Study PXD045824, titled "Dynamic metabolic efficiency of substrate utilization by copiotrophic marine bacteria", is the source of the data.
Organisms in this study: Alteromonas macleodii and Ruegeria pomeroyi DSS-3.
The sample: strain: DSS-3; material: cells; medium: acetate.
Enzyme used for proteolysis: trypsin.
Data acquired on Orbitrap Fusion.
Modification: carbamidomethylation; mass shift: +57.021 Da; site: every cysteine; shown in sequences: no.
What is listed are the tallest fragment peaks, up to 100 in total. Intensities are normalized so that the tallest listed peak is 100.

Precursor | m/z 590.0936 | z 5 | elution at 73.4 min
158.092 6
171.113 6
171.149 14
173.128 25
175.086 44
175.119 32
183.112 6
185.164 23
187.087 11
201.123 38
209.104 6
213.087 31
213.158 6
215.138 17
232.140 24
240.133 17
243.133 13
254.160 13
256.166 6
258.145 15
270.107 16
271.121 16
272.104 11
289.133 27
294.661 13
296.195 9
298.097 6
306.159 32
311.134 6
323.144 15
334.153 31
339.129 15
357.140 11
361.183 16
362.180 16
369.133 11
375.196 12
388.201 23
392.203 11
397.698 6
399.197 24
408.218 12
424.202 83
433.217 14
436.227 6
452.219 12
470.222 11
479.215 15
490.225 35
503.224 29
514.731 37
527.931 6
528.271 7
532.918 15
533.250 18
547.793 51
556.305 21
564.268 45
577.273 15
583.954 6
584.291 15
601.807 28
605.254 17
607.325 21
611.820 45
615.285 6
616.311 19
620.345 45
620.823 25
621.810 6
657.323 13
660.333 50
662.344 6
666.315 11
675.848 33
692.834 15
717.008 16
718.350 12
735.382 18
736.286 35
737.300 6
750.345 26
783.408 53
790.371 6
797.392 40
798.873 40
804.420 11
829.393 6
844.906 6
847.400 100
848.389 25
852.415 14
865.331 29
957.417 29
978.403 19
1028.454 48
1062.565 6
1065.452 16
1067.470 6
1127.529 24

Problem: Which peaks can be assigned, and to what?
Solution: 158.092 = y1-NH3; 175.119 = y1; 232.140 = y2; 240.133 = GSL-H2O internal; 258.145 = GSL internal; 270.107 = PDG internal; 271.121 = b2-H2O; 272.104 = b2-NH3; 289.133 = b2; 357.140 = PDGS internal; 361.183 = y3; 369.133 = ACH internal; 388.201 = b3; 399.197 = y7 2+; 408.218 = b10 3+; 470.222 = PDGSL internal; 479.215 = y8 2+; 490.225 = y4; 503.224 = b4; 514.731 = y9 2+; 532.918 = y15 3+; 533.250 = y15 3+ iso1; 547.793 = b9 2+; 564.268 = y10 2+; 607.325 = PRPQQ internal; 611.820 = b10 2+; 616.311 = b5; 660.333 = y6; 675.848 = b11 2+; 692.834 = y13 2+; 750.345 = y14 2+; 797.392 = y7; 798.873 = y15 2+; 844.906 = b15-H2O 2+; 957.417 = y8; 1028.454 = y9; 1127.529 = y10

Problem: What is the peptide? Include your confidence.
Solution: CKVDLPRPQQQPDGSLVACHAVEEGR
Posterior probability: 0.99

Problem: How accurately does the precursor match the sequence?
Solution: Using the theoretical m/z of 590.0920, one obtains an error of +2.7 ppm.